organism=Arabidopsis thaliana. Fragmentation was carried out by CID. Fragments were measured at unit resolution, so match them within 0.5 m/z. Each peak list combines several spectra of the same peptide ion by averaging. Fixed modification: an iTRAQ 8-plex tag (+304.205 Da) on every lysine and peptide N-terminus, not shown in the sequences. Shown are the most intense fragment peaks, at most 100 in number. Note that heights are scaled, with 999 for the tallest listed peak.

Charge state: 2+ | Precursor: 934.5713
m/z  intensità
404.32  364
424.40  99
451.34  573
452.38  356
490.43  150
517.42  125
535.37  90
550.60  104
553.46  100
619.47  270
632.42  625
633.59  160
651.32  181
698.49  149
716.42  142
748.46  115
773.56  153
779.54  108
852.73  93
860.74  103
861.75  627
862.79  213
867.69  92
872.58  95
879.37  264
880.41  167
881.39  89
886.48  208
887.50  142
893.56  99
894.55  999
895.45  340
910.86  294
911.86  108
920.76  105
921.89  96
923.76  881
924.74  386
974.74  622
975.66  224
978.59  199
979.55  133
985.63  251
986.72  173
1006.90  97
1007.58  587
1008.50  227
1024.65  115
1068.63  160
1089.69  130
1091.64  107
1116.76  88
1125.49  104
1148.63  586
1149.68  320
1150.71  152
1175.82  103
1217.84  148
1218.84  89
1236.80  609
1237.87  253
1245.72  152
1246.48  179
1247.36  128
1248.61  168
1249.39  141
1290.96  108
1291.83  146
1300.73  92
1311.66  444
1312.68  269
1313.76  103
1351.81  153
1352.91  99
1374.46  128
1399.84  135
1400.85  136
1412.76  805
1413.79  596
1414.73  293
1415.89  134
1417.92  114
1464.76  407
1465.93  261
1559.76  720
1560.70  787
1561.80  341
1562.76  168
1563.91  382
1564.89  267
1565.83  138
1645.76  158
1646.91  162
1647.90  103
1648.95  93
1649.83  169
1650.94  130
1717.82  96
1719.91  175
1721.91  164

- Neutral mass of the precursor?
  By the relation M = (m/z − 1.00728) × 2, M is 1867.128 Da.

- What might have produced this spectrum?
  VIDFDLPITVK
Confidence: 0.99
Also possible: -

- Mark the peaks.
  451.34 [y1+], 861.75 [y5+], 974.74 [y6+], 1089.69 [y7+], 1236.80 [y8+], 1351.81 [y9+], 1464.76 [y10+], 404.32 [b1+], 517.42 [b2+], 632.42 [b3+], 779.54 [b4+], 894.55 [b5+], 1007.58 [b6+], 1217.84 [b8+], 1417.92 [b10+], 1300.73 [b9-H2O+], 1399.84 [b10-H2O+], 633.59 [b3+ isotope], 862.79 [y5+ isotope], 895.45 [b5+ isotope], 975.66 [y6+ isotope], 1008.50 [b6+ isotope], 1218.84 [b8+ isotope], 1237.87 [y8+ isotope], 1352.91 [y9+ isotope], 1465.93 [y10+ isotope]

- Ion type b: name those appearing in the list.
  b1, b2, b3, b4, b5, b6, b8 and b10.

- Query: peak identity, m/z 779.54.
  The peak at m/z 779.54 is assigned to b4+, which represents the first 4 residues (VIDF), charge 1+.

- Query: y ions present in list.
  y1, y5, y6, y7, y8, y9 and y10.